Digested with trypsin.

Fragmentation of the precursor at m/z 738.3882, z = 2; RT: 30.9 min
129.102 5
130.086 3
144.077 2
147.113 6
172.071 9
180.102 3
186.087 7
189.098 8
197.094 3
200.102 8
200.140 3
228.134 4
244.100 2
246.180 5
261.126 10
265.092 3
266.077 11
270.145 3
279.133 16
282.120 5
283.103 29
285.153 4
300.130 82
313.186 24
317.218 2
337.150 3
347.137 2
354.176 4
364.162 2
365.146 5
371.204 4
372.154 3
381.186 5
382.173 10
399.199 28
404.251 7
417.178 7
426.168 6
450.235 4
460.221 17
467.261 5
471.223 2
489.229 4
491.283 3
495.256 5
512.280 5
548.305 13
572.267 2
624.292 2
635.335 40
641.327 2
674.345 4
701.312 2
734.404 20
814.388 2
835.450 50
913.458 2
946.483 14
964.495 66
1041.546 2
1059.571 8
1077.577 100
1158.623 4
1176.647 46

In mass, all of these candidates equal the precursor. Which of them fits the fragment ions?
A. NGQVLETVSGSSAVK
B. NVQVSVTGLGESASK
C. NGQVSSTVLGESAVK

A
Matched b and y ions stand at 17 for A, 1 for B and 9 for C.

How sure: 99%
Peak labels: y(1)-H2O at 129.102 | y(1)-NH3 at 130.086 | a(2) at 144.077 | y(1) at 147.113 | b(2) at 172.071 | int GQ at 186.087 | int QV-CO at 200.140 | int QV at 228.134 | y(2) at 246.180 | b(3)-H2O at 282.120 | b(3)-NH3 at 283.103 | int GQV at 285.153 | b(3) at 300.130 | y(3) at 317.218 | a(4) at 371.204 | b(4)-H2O at 381.186 | b(4)-NH3 at 382.173 | b(4) at 399.199 | y(4) at 404.251 | y(5) at 491.283 | b(5)-NH3 at 495.256 | b(5) at 512.280 | y(6) at 548.305 | y(7) at 635.335 | b(6) at 641.327 | y(8) at 734.404 | y(9) at 835.450 | y(10)-H2O at 946.483 | y(10) at 964.495 | y(11)-H2O at 1059.571 | y(11) at 1077.577 | y(12) at 1176.647